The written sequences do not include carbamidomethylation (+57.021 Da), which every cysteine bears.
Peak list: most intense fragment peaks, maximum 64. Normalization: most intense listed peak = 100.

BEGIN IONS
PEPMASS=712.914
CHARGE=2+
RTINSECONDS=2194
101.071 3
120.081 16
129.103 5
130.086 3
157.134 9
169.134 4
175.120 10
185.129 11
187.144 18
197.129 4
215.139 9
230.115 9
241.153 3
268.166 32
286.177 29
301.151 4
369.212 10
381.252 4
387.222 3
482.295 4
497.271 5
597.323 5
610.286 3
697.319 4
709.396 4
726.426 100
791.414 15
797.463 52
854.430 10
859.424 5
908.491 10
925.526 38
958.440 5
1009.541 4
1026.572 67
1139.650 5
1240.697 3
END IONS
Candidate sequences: {"LATITQAPAAQIAR": "99%"}
PTMs: none
Monoisotopic mass: 1423.8147 Da
Intensity explained: 83%
Precursor neutral mass: 1423.813 Da
Residues the ladder does not order: L1-A2, P8-A13
Explained peaks:
101.071: immonium Q
157.134: a2
175.120: y1
185.129: b2
187.144: TI-CO internal
197.129: TI-H2O internal
215.139: TI internal
230.115: TQ internal
268.166: b3-H2O
286.177: b3
301.151: TQA internal
381.252: b4-H2O
387.222: ATIT internal
482.295: b5-H2O
709.396: y7-NH3
726.426: y7
797.463: y8
908.491: y9-NH3
925.526: y9
1009.541: y10-NH3
1026.572: y10
1139.650: y11
1240.697: y12

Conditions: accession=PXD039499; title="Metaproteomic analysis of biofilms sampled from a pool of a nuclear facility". The sample: organism: biofilm bacterial community (Sphingomonas, Caulobacter, Acidovorax); material: biofilm scraped from pool wall; setting: storage pool for radioactive materials in a nuclear facility. The sample was digested using trypsin. Instrument of acquisition: Q Exactive HF.